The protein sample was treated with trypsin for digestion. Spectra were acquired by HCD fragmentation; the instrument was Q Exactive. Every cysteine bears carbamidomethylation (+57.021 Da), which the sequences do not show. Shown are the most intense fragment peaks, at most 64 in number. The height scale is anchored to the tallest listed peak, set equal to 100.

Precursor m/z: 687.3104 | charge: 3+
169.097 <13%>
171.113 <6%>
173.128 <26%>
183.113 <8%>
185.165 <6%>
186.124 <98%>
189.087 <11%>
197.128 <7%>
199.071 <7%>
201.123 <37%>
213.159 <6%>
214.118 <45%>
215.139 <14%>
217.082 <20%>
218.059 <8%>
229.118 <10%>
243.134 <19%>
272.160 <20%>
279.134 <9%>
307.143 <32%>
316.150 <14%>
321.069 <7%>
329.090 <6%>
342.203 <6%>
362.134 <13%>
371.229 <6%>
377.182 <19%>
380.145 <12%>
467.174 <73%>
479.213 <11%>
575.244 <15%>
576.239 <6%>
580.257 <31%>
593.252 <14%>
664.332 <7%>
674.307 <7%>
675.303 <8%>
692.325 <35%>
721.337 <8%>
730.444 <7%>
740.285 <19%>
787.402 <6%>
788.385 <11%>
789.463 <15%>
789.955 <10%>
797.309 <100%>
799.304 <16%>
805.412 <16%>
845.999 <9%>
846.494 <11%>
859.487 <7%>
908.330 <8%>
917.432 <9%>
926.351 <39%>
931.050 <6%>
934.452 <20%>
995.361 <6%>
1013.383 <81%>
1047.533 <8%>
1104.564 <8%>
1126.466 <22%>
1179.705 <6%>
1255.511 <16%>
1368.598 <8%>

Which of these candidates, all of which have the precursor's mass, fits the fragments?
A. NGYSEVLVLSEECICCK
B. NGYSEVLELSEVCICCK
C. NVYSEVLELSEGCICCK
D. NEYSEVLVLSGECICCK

C - NVYSEVLELSEGCICCK. For the b and y ions, the match counts are 4 for A, 4 for B, 17 for C and 9 for D.

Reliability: 0.99
Fragment assignments:
y(6) 797.309
a(2) 186.124
y(8) 1013.383
y(3) 467.174
b(2) 214.118
y(7) 926.351
int. LS 201.123
b(6) 692.325
y(2) 307.143
y(4) 580.257
int. LS-CO 173.128
y(9) 1126.466
int. SE 217.082
b(8) 934.452
int. LE 243.134
b(3) 377.182
y(5) 740.285
y(10) 1255.511
b(7) 805.412
b(5)-H2O 575.244
int. SEV 316.150
b(5) 593.252
int. LE-CO 215.139
y(5)-NH3 2+ 362.134
int. YSE 380.145
b(7)-NH3 788.385
int. VYSE 479.213
int. SE-CO 189.087
int. EV 229.118
b(8)-NH3 917.432
b(6)-NH3 675.303
int. GC 218.059
y(11) 1368.598
int. LS-H2O 183.113
b(9) 1047.533
int. SE-H2O 199.071
int. CC 321.069
a(6) 664.332
b(6)-H2O 674.307
int. VL 213.159
int. EVL 342.203
b(7)-H2O 787.402
int. VL-CO 185.165